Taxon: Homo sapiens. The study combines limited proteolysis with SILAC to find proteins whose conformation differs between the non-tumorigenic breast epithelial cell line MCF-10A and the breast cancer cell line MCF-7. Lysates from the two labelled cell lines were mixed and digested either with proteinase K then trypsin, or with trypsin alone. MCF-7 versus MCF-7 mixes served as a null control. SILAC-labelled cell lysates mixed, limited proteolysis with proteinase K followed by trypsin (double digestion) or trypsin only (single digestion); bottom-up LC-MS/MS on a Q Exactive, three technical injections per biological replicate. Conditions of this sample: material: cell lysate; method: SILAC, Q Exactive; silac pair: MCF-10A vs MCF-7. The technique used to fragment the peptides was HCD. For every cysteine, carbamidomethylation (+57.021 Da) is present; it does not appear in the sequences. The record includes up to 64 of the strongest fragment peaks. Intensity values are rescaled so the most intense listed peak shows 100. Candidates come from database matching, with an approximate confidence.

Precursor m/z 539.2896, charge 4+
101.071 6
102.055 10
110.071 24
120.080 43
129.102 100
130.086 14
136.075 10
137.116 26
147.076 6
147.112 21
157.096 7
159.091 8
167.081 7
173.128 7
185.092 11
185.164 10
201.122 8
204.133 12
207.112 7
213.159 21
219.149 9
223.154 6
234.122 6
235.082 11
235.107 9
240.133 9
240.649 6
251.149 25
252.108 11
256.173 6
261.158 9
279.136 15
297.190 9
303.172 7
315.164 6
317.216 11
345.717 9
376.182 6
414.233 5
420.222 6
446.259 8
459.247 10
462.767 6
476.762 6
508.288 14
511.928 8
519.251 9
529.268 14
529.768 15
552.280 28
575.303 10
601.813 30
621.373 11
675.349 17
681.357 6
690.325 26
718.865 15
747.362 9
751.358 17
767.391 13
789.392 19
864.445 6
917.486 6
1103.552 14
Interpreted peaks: immonium E at 102.06 | immonium H at 110.07 | immonium F at 120.08 | y1-H2O at 129.10 | y1-NH3 at 130.09 | y1 at 147.11 | int VG at 157.10 | int PS-H2O at 167.08 | int PS at 185.09 | int SF-CO at 207.11 | a2 at 223.15 | int SF at 235.11 | b2 at 251.15 | int GEK at 315.16 | y3 at 317.22 | int VGEK at 414.23 | y4 at 446.26 | y8++ at 459.25 | b8++ at 476.76 | b4 at 508.29 | y14+++ at 511.93 | y10++ at 552.28 | y5 at 575.30 | y11++ at 601.81 | b5 at 621.37 | y12++ at 675.35 | y6 at 690.33 | y13++ at 718.87 | y14++ at 767.39 | y7 at 789.39 | y8 at 917.49 | y10 at 1103.55
Candidate: LHKELPSFVGEKVDEEGLK (confident, 99%)
PTMs: none
Precursor mass error: -3.5 ppm
Intensity explained: 63%
Bond coverage: 14 of 18
Source protein: Protein S100-A2 (S100A2, P29034)
Species: Homo sapiens
Neutral mass: 2153.129 Da
Residues the ladder does not order: L1-H2, K3-E4, G10-E11, G17-L18